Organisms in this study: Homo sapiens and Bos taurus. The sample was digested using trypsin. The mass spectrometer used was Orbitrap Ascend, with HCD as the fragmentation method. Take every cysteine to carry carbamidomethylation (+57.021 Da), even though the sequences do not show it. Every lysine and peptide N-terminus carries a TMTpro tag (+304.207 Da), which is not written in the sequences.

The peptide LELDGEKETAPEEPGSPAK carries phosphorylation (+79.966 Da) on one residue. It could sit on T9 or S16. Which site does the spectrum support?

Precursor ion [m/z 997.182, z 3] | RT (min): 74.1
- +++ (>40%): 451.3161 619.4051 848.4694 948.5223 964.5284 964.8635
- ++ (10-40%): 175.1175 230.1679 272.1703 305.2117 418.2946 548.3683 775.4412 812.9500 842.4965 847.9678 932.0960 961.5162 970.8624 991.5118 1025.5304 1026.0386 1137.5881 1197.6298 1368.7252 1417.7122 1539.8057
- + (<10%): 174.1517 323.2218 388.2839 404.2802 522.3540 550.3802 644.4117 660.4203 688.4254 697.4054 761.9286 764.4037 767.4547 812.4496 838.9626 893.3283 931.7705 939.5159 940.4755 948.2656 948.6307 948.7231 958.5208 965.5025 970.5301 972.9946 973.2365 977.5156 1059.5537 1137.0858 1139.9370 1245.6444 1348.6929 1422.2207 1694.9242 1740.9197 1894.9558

The ion evidence from b10++ at 847.9678, b13++ at 1025.5304 and b10+ at 1694.9242 matches a modified S16 and not a modification on T9. S16 is the site: LELDGEKETAPEEPGS[+79.9663]PAK.

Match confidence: near certain
What each peak is:
305.2117  cleaved tag
418.2946  b1+
451.3161  y1+
522.3540  y2+
619.4051  y3+
660.4203  b3+
688.4254  y4-H3PO4+
697.4054  b7++
761.9286  b8++
775.4412  b4+
812.4496  b9++
812.9500  b9++ isotope
838.9626  b10-H2O++
842.4965  y6-H3PO4+
847.9678  b10++
940.4755  y6+
961.5162  b6+
964.5284  p-H3PO4+++
964.8635  p-H3PO4+++ isotope
991.5118  p-NH3+++
1025.5304  b13++
1026.0386  b13++ isotope
1137.0858  b16-H3PO4++
1197.6298  y9-H3PO4+
1694.9242  b10+